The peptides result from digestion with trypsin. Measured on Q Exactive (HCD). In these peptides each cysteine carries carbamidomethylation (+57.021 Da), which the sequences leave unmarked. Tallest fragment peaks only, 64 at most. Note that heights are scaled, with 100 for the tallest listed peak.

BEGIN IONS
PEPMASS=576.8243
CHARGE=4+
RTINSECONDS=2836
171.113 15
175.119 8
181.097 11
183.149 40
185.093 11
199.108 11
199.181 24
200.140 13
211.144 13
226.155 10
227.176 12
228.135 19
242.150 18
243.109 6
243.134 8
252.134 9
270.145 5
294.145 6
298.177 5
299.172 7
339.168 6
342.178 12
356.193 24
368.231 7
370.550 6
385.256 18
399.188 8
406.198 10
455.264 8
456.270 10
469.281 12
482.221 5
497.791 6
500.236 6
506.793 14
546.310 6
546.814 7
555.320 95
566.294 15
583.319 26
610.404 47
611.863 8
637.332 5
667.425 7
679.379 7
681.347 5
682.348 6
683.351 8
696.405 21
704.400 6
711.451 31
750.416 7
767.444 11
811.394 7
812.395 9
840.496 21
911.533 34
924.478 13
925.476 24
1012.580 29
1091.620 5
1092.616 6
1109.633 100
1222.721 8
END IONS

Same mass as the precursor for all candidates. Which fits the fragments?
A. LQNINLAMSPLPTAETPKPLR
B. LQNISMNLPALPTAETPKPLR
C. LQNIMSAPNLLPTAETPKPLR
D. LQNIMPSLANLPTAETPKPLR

Option A, LQNINLAMSPLPTAETPKPLR. Matched ions (b and y): 20 for A, 17 for B, 17 for C and 18 for D.

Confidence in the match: 99%
Fragment ions: 175.119 = y1, 385.256 = y3, 610.404 = y5, 711.451 = y6, 840.496 = y7, 911.533 = y8, 456.270 = y8++, 1012.580 = y9, 506.793 = y9++, 1109.633 = y10, 555.320 = y10++, 370.550 = y10+++, 1222.721 = y11, 611.863 = y11++, 242.150 = b2, 356.193 = b3, 469.281 = b4, 583.319 = b5, 696.405 = b6, 767.444 = b7, 368.231 = y3-NH3, 497.791 = y9-H2O++, 1091.620 = y10-H2O, 1092.616 = y10-NH3, 546.310 = y10-H2O++, 339.168 = b3-NH3, 566.294 = b5-NH3, 679.379 = b6-NH3, 750.416 = b7-NH3, 171.113 = PT-CO internal, 181.097 = PT-H2O internal, 183.149 = PL-CO internal, 185.093 = SP internal, 199.108 = PT internal, 200.140 = NI-CO internal, 211.144 = PL internal, 226.155 = PK internal, 228.135 = NI internal, 243.109 = QN internal, 252.134 = PTA-H2O internal, 270.145 = PTA internal, 298.177 = SPL internal, 299.172 = NLA internal, 342.178 = NIN internal, 399.188 = PTAE internal, 455.264 = NINL internal, 500.236 = PTAET internal, 546.814 = y10-H2O++ isotope